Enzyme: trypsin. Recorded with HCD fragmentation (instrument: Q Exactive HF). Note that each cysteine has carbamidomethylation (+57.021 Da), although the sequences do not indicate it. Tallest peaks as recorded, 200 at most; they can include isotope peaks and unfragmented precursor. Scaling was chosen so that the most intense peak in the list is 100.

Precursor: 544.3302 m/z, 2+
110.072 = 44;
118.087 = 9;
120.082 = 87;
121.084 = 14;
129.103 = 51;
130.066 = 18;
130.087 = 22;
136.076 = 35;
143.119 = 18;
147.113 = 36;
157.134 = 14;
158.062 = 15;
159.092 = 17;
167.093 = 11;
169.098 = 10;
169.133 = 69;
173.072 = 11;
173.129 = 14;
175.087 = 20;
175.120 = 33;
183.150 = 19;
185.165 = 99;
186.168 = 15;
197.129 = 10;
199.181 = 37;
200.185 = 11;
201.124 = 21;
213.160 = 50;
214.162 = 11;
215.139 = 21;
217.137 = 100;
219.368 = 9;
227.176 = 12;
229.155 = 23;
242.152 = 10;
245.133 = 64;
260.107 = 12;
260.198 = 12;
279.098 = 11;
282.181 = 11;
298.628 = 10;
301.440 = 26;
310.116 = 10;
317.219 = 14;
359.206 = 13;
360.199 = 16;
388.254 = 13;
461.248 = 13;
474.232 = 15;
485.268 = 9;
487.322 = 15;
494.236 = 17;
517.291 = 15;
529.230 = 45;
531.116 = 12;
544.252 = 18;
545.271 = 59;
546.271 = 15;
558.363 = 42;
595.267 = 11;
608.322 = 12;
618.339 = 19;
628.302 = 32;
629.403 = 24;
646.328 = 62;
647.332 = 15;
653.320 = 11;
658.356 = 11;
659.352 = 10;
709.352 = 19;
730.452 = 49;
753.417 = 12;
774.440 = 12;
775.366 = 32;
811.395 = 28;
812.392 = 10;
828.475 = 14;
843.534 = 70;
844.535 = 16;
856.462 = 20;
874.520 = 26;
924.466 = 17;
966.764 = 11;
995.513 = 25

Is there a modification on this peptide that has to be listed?
No reportable modification.

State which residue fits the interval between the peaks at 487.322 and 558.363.
The gap amounts to 71.041; the matching residue is alanine (A) at residue mass 71.037.

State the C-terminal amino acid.
It is lysine (K).

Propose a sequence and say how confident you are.
- LMLTAAVAAVK, very high

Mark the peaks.
a2 = 217.137, y9 = 843.534, b2 = 245.133, y1-18 = 129.103, y8 = 730.452, y6 = 558.363, y1 = 147.113, y7 = 629.403, y2-17 = 229.155, y1-17 = 130.087, y9+i = 844.535, y5 = 487.322, y3 = 317.219, y4 = 388.254, internal AAV = 242.152

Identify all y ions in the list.
y1, y3, y4, y5, y6, y7, y8 and y9.